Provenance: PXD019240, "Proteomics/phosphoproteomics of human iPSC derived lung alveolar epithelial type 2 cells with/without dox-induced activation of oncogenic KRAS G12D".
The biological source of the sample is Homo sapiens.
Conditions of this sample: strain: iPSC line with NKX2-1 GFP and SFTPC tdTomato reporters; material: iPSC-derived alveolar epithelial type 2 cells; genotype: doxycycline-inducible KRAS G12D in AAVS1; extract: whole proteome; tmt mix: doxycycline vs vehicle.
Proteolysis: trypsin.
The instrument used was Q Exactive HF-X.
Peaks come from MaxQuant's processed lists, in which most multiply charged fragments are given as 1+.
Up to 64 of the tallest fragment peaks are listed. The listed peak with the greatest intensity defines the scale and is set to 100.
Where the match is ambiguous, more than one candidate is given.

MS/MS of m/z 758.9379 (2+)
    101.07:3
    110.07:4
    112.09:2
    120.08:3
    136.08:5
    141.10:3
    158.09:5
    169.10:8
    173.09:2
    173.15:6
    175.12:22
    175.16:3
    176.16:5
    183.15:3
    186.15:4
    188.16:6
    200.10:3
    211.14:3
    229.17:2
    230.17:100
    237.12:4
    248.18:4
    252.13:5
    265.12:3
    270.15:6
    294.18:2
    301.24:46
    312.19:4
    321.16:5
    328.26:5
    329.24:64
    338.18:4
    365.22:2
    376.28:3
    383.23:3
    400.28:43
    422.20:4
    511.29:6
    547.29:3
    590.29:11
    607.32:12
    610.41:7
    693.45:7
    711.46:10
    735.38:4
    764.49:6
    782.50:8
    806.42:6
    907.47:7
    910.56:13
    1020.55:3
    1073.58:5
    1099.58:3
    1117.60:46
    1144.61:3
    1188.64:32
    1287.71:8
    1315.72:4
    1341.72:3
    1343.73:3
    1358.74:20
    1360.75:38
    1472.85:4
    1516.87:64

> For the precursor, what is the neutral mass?
It comes to 1515.861 Da, via (m/z − 1.00728) × 2.

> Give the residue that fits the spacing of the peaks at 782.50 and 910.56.
Gap of 128.06 observed, consistent with residue mass 128.06 for glutamine (Q).

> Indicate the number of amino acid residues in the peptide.
Residues: 12.

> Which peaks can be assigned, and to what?
175.12	y1
338.18	y2
607.32	y5
735.38	y6
806.42	y7
907.47	y8
1020.55	y9
1117.60	y10
1188.64	y11
329.24	b1
400.28	b2
610.41	b4
711.46	b5
782.50	b6
910.56	b7
158.09	y1-NH3
321.16	y2-NH3
422.20	y3-NH3
590.29	y5-NH3
1099.58	y10-H2O
693.45	b5-H2O
764.49	b6-H2O
301.24	a1
1516.87	prec
141.10	int(AP-CO)
169.10	int(AP)
173.09	int(TA)
183.15	int(PL-CO)
200.10	int(AQ)
211.14	int(PL)
237.12	int(TY-CO)
252.13	int(PAT-H2O)
265.12	int(TY)
270.15	int(PAT)
294.18	int(PLT-H2O)
312.19	int(PLT)
383.23	int(APLT)
511.29	int(PLTAQ)
101.07	imm Q
112.09	imm R-NH3
136.08	imm Y
230.17	intact tag

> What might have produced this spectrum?
[TMT6plex]-VAPLTAQPATYR - very high